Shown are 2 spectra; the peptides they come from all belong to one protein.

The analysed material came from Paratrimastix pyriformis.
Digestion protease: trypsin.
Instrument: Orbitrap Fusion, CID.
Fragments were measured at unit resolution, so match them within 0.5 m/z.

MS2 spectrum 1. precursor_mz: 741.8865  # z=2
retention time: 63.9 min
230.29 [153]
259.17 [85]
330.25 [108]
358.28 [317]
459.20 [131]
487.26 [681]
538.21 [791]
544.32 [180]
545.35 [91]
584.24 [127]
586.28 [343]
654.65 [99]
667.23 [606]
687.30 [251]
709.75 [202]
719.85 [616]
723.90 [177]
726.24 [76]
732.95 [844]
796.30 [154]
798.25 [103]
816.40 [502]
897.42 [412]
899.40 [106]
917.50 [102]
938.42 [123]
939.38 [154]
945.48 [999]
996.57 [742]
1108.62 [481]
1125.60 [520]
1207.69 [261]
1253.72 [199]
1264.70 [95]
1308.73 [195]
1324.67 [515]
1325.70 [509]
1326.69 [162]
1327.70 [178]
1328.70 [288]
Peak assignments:
538.21  y4
667.23  y5
796.30  y6
897.42  y7
996.57  y8
1125.60  y9
358.28  b1
487.26  b2
586.28  b3
687.30  b4
816.40  b5
945.48  b6
1108.62  b7
1207.69  b8
1308.73  b9
259.17  y2-NH3
798.25  b5-H2O
330.25  a1
459.20  a2
917.50  a6
732.95  prec-H2O++
Rank 1: (tmt)-QEVTEEYVTR (prob. 99%)

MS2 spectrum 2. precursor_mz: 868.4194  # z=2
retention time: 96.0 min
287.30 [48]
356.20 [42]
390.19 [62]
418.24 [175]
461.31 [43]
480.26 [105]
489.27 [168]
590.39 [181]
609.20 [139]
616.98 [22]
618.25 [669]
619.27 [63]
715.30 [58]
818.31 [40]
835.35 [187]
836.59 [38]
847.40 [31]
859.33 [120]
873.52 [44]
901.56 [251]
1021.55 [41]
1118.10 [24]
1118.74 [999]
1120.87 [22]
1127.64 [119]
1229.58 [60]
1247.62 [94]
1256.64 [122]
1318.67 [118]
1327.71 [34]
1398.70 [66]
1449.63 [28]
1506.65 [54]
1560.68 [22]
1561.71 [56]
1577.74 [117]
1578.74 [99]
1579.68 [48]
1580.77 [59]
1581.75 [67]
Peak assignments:
480.26  y4
609.20  y5
835.35  y7
1021.55  y8
1118.74  y9
1247.62  y10
1318.67  y11
1449.63  y12
287.30  b1
418.24  b2
489.27  b3
618.25  b4
715.30  b5
901.56  b6
1127.64  b8
1256.64  b9
1327.71  b10
1398.70  b11
1561.71  b12
818.31  y7-NH3
1229.58  y10-H2O
390.19  a2
461.31  a3
590.39  a4
873.52  a6
859.33  prec-H2O++
619.27  b4 M+1
Rank 1: (tmt)-GMAEPWPEEAAYR (prob. 99%)

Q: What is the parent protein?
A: Peptide-N-asparagine amidase (PAPYR_2577, A0ABQ8UPM8).

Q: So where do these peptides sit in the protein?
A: GMAEPWPEEAAYR (295-307), QEVTEEYVTR (436-445).

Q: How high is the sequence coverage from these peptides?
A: The protein has 507 residues and they cover 23 of them (5%).